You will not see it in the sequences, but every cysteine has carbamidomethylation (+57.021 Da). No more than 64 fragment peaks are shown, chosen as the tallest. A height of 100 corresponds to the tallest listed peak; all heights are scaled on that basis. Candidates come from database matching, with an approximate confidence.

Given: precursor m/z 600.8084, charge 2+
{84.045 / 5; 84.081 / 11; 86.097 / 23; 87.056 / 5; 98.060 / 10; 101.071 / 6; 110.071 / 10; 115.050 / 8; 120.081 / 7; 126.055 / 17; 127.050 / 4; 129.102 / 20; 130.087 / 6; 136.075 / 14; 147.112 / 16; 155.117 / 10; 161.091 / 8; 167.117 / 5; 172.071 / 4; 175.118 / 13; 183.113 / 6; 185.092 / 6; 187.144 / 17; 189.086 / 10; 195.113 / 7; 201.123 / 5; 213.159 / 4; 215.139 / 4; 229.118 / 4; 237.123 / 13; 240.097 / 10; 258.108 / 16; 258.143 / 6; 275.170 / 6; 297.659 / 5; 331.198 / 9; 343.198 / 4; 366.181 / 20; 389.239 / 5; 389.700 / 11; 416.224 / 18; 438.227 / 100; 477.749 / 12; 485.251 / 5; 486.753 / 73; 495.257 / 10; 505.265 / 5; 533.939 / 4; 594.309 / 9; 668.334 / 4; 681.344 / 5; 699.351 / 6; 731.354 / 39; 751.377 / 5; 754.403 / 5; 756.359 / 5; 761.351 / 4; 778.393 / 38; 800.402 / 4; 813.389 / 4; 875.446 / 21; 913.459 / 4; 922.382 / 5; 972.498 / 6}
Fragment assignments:
- 86.097: Imm-L/I
- 87.056: Imm-N
- 110.071: Imm-H
- 167.117: internal PP-CO
- 175.118: y1
- 185.092: internal PS
- 195.113: internal PP
- 201.123: a2
- 229.118: b2
- 297.659: y5 2+
- 389.700: y7 2+
- 438.227: y8 2+
- 477.749: y9-H2O 2+
- 486.753: y9 2+
- 594.309: y5
- 681.344: y6
- 778.393: y7
- 875.446: y8
- 972.498: y9
Sequence: LDPPPSPHANR
Confidence: 99%
Also possible: none close
Modified residues: none; Error: -2.1 ppm; Bonds covered: 6 of 10; Organism: Mus musculus; Measured neutral mass: 1199.602 Da

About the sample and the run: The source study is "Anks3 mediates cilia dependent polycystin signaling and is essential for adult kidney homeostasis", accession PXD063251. Sampled organism(s): Mus musculus. Sample conditions: strain: Pkd1 flox/flox; Pax8rtTA; TetOCre; material: primary kidney cell culture; extract: anti-Anks3 immunoprecipitate, 75 kDa gel band. Cleavage enzyme: trypsin. Spectra were acquired on Q Exactive Plus.